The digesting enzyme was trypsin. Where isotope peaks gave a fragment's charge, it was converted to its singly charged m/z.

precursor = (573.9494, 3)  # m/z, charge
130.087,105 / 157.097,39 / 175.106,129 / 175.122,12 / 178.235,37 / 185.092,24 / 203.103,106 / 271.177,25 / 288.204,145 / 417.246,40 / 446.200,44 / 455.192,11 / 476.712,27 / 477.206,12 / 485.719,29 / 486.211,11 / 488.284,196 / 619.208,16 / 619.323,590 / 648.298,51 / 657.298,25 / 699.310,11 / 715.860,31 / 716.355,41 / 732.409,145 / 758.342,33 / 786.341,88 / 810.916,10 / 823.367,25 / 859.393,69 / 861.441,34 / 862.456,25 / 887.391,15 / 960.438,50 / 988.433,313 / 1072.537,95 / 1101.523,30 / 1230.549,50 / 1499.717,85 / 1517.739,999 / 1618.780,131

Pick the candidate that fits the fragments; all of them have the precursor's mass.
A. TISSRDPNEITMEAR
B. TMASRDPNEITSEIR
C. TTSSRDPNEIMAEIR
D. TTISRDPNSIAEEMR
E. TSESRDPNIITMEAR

TTSSRDPNEIMAEIR, choice C. In terms of matched b and y ions, the counts are 2 for A, 4 for B, 16 for C, 4 for D and 3 for E.

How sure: very strong
Fragment assignments: 1517.74 y13; 619.32 y5; 988.43 b9; 488.28 y4; 732.41 y6; 288.20 y2; 1618.78 y14; 175.11 a2; 203.10 b2; 1072.54 y9; 1499.72 y13-H2O; 859.39 b8; 648.30 b6; 960.44 a9; 446.20 internal-SSRD; 417.25 y3; 861.44 y7; 715.86 y12^2; 1101.52 b10; 485.72 b9-H2O^2; 271.18 y2-NH3; 185.09 b2-H2O; 175.12 y1; 486.21 b9-NH3^2